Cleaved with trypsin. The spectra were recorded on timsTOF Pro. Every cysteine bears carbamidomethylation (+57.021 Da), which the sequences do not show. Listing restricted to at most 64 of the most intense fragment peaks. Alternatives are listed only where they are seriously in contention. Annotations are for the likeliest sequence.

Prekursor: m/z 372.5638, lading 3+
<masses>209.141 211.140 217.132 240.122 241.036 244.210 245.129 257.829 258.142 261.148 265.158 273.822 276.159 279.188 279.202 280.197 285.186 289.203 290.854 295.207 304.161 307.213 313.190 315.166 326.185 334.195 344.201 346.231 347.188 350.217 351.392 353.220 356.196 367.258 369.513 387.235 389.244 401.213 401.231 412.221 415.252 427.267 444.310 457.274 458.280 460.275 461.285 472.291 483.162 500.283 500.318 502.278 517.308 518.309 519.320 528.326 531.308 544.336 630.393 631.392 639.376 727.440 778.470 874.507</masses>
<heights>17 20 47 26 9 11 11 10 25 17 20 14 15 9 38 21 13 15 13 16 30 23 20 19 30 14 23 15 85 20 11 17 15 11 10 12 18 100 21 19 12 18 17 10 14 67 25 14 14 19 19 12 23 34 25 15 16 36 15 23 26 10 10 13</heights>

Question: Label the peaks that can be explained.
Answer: 276.159 y2+ | 347.188 y3+ | 460.275 y4+ | 531.308 y5+ | 630.393 y6+ | 874.507 y8+ | 258.142 y2-H2O+ | 639.376 b6-NH3+

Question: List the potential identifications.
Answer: LKPFVALAEK (very strong, 98%)